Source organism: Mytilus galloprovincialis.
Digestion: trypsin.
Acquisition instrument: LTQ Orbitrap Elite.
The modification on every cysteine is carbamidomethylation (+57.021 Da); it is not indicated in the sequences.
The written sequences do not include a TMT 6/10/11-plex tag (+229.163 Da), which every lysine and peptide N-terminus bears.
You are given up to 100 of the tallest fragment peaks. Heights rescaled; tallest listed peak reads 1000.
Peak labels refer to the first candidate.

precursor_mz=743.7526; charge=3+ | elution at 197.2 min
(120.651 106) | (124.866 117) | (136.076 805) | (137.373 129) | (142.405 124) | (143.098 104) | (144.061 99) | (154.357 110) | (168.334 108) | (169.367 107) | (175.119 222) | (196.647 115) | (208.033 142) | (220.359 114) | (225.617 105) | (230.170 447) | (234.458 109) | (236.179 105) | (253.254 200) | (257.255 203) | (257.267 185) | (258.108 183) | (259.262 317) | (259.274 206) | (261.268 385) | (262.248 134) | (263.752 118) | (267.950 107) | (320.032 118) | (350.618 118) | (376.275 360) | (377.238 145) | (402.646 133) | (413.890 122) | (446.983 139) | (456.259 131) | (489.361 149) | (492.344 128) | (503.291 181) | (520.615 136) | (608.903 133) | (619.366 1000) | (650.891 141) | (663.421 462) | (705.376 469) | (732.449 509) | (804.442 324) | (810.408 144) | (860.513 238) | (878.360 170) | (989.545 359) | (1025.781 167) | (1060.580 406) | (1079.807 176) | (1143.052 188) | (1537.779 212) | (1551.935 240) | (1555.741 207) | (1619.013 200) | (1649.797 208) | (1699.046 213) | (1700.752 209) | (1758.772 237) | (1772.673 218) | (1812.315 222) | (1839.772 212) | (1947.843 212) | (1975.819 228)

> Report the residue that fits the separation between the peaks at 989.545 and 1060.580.
Measured gap 71.035 versus residue mass 71.037: a match to alanine (A).

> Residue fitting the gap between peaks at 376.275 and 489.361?
The gap comes to 113.086. The residue that fits is leucine or isoleucine (L/I), residue mass 113.084.

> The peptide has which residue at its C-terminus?
Lysine (K)

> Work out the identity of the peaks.
| m/z | ion |
|---|---|
| 376.275 | y1 |
| 489.361 | y2 |
| 663.421 | y4 |
| 377.238 | b1 |
| 619.366 | b3 |
| 732.449 | b4 |
| 860.513 | b5 |
| 989.545 | b6 |
| 1060.580 | b7 |
| 136.076 | immonium Y |
| 230.170 | cleaved tag |

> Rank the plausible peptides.
FIEIQEAYETLSSIK [confident]

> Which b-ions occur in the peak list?
b1, b3, b4, b5, b6 and b7.

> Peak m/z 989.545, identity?
The signal at m/z 989.545 is annotated b6: the first 6 residues (FIEIQE), charge 1+.